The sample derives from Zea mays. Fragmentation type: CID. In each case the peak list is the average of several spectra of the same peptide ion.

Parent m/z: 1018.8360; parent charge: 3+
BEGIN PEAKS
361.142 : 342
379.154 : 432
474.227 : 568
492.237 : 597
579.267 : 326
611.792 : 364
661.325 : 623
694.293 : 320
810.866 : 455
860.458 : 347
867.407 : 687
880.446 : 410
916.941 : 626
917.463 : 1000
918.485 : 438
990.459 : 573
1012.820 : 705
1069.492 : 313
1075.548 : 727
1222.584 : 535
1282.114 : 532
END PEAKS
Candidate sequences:
1) GGYTISDNSTGNKPDLIVM[Oxidation]GTGSELEIAAK | medium
2) GGYTISDNSTGNKPDIIVM[Oxidation]GTGSELEIAAK | very low
Peak assignments, assuming the first: y8 at 860.458, y11 at 1075.548, y12 at 1222.584, y12++ at 611.792, y13++ at 661.325, y17++ at 880.446, y25++ at 1282.114, b4 at 379.154, b5 at 492.237, b6 at 579.267, b7 at 694.293, b16++ at 810.866, b17++ at 867.407, b18++ at 916.941, b19++ at 990.459, b21++ at 1069.492, b4-H2O at 361.142, b5-H2O at 474.227, prec-H2O+++ at 1012.820